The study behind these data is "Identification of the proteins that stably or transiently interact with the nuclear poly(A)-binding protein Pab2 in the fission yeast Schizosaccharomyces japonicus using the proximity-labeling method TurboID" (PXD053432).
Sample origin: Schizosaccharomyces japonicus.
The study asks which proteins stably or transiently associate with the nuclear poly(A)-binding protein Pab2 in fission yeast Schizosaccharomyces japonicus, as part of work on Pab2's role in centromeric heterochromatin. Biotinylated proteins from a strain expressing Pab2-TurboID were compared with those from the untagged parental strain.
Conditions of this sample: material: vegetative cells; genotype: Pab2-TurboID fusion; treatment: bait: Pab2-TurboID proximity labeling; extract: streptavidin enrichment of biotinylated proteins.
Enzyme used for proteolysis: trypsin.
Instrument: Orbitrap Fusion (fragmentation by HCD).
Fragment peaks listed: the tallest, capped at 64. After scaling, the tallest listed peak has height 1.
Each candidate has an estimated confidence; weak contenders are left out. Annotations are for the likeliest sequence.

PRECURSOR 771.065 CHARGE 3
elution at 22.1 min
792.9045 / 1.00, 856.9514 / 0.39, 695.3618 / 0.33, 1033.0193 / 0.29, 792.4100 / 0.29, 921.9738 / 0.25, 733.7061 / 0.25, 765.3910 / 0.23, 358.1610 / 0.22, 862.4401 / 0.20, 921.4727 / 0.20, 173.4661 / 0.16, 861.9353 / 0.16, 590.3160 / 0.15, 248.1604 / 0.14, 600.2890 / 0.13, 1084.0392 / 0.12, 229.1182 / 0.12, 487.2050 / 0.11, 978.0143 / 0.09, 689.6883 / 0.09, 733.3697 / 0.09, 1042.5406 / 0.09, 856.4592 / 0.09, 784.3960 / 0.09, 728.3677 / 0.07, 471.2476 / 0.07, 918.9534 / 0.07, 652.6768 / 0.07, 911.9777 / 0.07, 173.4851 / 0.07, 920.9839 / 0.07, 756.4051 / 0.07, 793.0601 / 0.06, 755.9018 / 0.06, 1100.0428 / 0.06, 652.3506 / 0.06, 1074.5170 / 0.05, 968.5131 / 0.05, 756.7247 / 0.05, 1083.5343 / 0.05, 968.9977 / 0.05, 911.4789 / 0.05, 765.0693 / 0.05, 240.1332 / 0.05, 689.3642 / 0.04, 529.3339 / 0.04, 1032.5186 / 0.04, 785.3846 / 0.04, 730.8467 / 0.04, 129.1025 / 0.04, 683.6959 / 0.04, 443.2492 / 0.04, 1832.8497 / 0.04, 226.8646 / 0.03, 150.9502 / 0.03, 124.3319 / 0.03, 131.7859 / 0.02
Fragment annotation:
| m/z | ion |
|---|---|
| 248.1604 | y2 +TK |
| 590.3160 | y5 +VNE |
| 792.4100 | y14++ |
| 856.4592 | y15++ +K |
| 920.9839 | y16++ +E |
| 733.3697 | y19+++ +DEL |
| 229.1182 | b2 +ID |
| 358.1610 | b3 +E |
| 471.2476 | b4 +L |
| 600.2890 | b5 +E |
| 755.9018 | b13++ |
| 1032.5186 | b18++ |
| 129.1025 | y1-H2O |
| 911.9777 | y16-H2O++ |
| 968.5131 | y17-H2O++ |
| 968.9977 | y17-NH3++ |
| 443.2492 | a4 |
| 765.0693 | parent-H2O+++ |
| 765.3910 | parent-NH3+++ |
| 487.2050 | int(DELE) |
| 756.4051 | b13++ isotope |
Putative IDs: {"IDELEKPQTAQTRPNVNETK": "fairly confident"}
Modified residues: none | Monoisotopic mass: 2310.1816 Da | Source protein: Poly(A) binding protein Nab2 (nab2, B6K495) | Position in protein: 75-94 | Taxon: Schizosaccharomyces japonicus